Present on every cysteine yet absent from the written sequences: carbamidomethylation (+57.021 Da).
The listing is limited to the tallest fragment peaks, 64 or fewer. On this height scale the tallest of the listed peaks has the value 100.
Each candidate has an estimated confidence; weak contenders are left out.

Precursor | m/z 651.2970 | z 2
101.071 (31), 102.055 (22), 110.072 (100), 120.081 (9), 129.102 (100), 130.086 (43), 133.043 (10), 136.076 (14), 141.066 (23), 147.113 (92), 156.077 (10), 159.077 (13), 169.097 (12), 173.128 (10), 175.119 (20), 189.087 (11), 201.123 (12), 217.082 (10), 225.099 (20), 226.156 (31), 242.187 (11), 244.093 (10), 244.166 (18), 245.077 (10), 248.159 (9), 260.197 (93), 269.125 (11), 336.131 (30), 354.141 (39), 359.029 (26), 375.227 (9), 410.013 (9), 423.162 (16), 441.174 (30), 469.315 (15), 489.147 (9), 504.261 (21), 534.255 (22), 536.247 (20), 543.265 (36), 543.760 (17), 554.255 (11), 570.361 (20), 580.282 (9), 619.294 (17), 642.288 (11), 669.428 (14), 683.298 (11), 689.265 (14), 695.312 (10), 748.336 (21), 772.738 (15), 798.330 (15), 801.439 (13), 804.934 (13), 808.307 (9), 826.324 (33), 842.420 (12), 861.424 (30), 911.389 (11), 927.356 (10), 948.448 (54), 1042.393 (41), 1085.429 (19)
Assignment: unknown

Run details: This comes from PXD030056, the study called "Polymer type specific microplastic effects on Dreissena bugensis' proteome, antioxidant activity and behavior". Organism of origin: Dreissena rostriformis bugensis. Sample details: material: digestive gland. Peptides were generated by digestion with trypsin. The peptides were measured on Q Exactive HF-X.